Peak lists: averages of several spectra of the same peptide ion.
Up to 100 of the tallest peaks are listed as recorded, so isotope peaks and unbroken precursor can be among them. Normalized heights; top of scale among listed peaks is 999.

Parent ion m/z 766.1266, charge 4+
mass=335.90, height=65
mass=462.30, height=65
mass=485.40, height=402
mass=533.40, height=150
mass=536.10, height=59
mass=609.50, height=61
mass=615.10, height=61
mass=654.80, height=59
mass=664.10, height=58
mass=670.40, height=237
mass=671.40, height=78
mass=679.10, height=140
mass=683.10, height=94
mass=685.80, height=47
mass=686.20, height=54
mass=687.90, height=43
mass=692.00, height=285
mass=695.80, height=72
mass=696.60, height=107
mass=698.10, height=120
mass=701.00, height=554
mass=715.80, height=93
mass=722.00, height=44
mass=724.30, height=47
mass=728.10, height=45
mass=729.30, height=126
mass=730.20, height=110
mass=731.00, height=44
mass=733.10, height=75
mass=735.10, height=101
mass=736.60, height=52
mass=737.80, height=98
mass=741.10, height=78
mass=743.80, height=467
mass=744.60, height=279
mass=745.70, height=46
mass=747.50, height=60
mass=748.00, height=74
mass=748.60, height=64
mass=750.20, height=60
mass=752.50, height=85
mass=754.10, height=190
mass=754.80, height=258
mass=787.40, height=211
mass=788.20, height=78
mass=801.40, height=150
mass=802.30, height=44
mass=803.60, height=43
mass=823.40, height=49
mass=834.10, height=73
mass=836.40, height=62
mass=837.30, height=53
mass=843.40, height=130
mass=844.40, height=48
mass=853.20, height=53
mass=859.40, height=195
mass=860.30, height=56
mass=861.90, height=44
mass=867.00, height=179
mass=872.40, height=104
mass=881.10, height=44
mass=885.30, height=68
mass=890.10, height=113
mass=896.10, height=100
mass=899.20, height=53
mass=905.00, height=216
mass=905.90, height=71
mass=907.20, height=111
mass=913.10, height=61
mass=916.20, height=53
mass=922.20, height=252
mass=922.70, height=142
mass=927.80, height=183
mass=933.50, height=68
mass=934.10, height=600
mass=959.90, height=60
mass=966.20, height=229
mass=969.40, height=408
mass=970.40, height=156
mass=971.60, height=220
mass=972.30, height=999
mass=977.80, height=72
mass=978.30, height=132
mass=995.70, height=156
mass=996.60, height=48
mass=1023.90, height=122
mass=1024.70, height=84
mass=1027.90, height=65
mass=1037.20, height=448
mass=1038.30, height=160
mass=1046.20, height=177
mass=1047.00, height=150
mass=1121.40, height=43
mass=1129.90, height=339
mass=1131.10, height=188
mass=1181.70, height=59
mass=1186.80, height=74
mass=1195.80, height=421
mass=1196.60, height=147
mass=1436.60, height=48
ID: FLSHCLLVTLACHHPGDFTPAMHASLDK 99%
PTMs: none
Chemical formula: C137H209N37O37S3
Theoretical neutral mass: 3060.4772 Da
Explained intensity: 28%
Cleavages seen: 10 of 27
Stretches of unproven order: L2-C12, P15-T19, S25-L26, D27-K28
Marked peaks: y4 462.30, y5 533.40, y6 670.40, y7 801.40, y8 872.40, y9 969.40, y14++ 743.80, y16++ 881.10, y27+++ 972.30, b26+++ 934.10, b4 or y9++ 485.40, y6 M+1 671.40, y7 M+1 802.30, y9 M+1 970.40

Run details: Organism of origin: Rattus norvegicus. Fragmentation method: CID. Fragment m/z values are accurate only to about 0.5.